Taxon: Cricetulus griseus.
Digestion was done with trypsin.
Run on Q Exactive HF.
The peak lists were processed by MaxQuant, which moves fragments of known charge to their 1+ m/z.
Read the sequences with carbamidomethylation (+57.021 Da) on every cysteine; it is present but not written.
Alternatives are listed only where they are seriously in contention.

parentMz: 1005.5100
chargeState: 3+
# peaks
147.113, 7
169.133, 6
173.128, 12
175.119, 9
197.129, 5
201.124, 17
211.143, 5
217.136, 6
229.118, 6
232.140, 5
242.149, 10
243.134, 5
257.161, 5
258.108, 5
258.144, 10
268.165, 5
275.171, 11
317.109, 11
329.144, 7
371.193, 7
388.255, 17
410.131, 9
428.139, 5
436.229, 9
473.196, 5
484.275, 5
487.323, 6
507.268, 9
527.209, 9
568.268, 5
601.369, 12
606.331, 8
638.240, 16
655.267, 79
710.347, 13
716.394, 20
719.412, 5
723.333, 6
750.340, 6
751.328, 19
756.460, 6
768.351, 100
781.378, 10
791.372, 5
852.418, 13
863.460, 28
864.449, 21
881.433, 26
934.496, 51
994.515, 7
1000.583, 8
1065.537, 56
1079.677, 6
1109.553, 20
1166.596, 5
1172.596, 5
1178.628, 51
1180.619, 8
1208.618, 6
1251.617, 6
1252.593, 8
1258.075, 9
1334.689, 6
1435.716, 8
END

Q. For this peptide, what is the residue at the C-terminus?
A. Lysine, K.

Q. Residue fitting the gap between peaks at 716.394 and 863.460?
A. The match is phenylalanine (F): gap 147.066, residue mass 147.068.

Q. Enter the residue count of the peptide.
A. It has 28 residues.

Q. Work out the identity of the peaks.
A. y1 (147.113), y2 (275.171), y3 (388.255), y4 (487.323), y5 (601.369), y6 (716.394), y7 (863.460), y8 (934.496), y9 (1065.537), y10 (1178.628), y22++ (1180.619), b5 (527.209), b6 (655.267), b7 (768.351), b8 (881.433), b9 (994.515), b11 (1251.617), y2-H2O (257.161), y2-NH3 (258.144), b6-NH3 (638.240), b7-H2O (750.340), b7-NH3 (751.328), int. QL (242.149), int. EL (243.134), int. QE (258.108), int. SDN (317.109), int. DNV (329.144), int. LQE (371.193), int. LLQE (484.275)

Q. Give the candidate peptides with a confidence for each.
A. (pyro)-QVSDNQLLLQELGSGDGVIMAFDNVLQK - 99%